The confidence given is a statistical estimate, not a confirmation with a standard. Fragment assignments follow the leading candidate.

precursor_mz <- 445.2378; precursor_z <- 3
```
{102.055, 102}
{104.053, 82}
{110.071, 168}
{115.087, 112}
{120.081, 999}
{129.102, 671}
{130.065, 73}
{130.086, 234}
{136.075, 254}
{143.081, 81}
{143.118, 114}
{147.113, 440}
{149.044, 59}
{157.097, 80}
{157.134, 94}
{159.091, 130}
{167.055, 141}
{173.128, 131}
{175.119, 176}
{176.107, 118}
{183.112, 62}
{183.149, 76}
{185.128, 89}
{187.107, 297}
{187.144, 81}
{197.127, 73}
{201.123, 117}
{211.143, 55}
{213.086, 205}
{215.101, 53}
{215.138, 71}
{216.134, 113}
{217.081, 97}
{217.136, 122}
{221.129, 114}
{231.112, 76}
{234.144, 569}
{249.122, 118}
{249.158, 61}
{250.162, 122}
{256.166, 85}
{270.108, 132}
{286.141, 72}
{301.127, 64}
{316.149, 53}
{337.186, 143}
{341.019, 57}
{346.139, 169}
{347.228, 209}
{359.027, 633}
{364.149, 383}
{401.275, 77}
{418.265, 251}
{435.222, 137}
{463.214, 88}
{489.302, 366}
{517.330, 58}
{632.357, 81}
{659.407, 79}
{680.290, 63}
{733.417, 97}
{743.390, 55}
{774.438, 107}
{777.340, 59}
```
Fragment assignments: y1-H2O = 129.102, y2 = 234.144, y1 = 147.113, y5 = 489.302, immonium Y = 136.075, y4 = 418.265, y1-NH3 = 130.086, y3 = 347.228, a4 = 435.222, internal-PN[Deamidated]G = 270.108, y4-NH3++ = 201.123, y2-H2O = 216.134, y8 = 774.438, b4 = 463.214, internal-LAA = 256.166, y7 = 659.407, internal-N[Deamidated]GL = 286.141
Peptide call: YADIPN[Deamidated]GLAALSK
Conf.: 0.50
Competing matches: YADIPN[Deamidated]GLAAISK, probability 0.50
Leucine and isoleucine cannot be told apart here.
Observed mass: 1332.692 Da

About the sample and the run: The sample was prepared from Prorocentrum donghaiense. Experimental condition: material: cells (field phytoplankton); setting: coastal sea, dinoflagellate bloom area; extract: tryptic peptides, high-pH reversed-phase fraction. The digesting enzyme was trypsin. MS/MS on Q Exactive HF, fragmentation by HCD.